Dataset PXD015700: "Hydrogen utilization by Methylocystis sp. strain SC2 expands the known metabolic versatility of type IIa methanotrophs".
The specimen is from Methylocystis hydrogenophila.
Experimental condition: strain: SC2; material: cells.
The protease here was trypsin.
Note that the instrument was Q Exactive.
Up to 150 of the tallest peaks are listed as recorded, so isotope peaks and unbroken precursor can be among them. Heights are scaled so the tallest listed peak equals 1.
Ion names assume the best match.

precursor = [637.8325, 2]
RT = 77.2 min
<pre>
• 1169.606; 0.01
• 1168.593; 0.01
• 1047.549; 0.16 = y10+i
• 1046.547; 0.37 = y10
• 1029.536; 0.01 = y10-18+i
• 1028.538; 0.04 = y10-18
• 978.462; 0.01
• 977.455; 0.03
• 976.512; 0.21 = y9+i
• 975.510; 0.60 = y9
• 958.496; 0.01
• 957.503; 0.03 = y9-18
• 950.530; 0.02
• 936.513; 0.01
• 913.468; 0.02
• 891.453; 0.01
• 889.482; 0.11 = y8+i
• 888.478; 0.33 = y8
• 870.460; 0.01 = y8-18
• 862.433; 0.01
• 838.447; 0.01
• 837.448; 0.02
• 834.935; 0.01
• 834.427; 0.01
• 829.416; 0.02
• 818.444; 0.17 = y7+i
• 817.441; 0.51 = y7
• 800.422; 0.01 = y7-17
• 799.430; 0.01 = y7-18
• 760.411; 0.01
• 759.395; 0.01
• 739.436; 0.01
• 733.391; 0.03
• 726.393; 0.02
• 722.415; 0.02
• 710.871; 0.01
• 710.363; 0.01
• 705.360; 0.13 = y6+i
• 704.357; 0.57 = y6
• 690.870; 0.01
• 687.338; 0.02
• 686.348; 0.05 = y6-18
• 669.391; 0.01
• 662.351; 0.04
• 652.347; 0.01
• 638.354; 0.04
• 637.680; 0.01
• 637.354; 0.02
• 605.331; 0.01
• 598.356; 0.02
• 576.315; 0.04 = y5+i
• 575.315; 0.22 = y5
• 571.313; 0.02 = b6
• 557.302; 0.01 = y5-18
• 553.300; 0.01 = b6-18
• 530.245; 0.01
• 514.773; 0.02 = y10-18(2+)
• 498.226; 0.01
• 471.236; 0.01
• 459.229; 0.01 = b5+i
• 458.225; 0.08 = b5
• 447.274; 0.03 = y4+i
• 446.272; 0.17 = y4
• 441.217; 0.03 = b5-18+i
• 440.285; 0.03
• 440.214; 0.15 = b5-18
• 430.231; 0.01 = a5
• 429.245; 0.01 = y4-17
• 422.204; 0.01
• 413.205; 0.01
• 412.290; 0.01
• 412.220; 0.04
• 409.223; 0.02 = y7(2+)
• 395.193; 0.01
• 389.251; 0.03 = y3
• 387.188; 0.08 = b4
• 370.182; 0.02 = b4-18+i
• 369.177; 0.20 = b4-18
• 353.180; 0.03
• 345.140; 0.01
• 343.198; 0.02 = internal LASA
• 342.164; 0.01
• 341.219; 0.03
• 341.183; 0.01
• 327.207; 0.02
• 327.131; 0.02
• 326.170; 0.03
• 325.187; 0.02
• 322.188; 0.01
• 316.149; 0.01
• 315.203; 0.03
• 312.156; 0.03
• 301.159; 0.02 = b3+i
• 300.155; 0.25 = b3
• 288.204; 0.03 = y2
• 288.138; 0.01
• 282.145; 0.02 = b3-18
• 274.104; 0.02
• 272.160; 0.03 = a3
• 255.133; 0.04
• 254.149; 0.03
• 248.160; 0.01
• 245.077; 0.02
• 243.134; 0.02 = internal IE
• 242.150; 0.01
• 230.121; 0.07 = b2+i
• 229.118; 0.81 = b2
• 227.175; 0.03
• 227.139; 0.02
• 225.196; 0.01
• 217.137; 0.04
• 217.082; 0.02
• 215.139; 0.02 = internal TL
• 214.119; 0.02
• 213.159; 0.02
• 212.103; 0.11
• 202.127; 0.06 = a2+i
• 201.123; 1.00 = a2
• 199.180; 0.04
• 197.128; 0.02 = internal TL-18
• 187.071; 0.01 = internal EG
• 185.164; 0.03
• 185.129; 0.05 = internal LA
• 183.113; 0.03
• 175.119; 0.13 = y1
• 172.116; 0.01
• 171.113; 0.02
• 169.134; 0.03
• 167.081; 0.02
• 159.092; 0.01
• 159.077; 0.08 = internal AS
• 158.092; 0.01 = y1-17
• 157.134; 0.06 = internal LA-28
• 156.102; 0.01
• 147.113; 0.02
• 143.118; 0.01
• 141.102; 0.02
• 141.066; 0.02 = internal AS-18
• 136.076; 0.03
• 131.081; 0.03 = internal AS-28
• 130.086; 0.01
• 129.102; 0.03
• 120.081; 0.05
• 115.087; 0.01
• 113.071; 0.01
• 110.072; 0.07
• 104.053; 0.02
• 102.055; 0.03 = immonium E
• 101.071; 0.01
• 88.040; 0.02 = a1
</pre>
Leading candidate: DLASAIEEGTLR (confident)
Modifications: none | Monoisotopic mass: 1273.6514 Da | Matched intensity: 79% | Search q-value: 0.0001 | Order not shown by the fragments: D1-L2